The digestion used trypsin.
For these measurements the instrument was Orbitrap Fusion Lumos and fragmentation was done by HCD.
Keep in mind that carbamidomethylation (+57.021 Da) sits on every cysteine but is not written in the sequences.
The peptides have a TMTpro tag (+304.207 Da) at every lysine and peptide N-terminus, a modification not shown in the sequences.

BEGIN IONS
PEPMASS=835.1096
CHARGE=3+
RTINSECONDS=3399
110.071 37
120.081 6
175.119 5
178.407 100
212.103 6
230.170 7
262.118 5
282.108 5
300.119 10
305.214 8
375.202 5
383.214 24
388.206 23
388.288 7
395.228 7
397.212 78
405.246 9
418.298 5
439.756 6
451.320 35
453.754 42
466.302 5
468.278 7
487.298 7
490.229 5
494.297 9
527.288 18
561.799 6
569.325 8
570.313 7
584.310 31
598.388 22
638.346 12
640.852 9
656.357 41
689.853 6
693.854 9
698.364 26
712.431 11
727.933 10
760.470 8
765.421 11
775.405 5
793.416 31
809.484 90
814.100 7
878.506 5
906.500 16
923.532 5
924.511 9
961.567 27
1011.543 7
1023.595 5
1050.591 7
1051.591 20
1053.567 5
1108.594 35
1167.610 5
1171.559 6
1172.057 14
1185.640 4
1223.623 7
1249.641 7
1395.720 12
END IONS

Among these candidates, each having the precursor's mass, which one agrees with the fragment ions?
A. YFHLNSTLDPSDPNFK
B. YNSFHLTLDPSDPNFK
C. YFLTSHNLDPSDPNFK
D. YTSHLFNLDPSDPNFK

Option D, YTSHLFNLDPSDPNFK. Match counts for b and y ions: 15 for A, 15 for B, 17 for C and 23 for D.

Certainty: 99%
Fragment matches:
809.48 → y4
397.21 → b4^2+
453.75 → b5^2+
656.36 → b3
110.07 → imm. H
451.32 → y1
1108.59 → y7
584.31 → b7^2+
793.42 → b4
698.36 → b9^2+
388.21 → b4-H2O^2+
598.39 → y2
527.29 → b6^2+
906.50 → b5
1395.72 → b9
638.35 → b3-H2O
712.43 → y3
765.42 → a4
300.12 → int DPS
924.51 → y5
405.25 → y4^2+
640.85 → b8^2+
569.33 → b2
305.21 → intact tag
468.28 → b1
1223.62 → y8
1011.54 → y6
212.10 → int PN
120.08 → imm. F
689.85 → b9-NH3^2+
1167.61 → b7
375.20 → int LFN
878.51 → a5
1053.57 → b6
775.41 → b4-H2O
262.12 → int FN
282.11 → int DPS-H2O
490.23 → int FNLD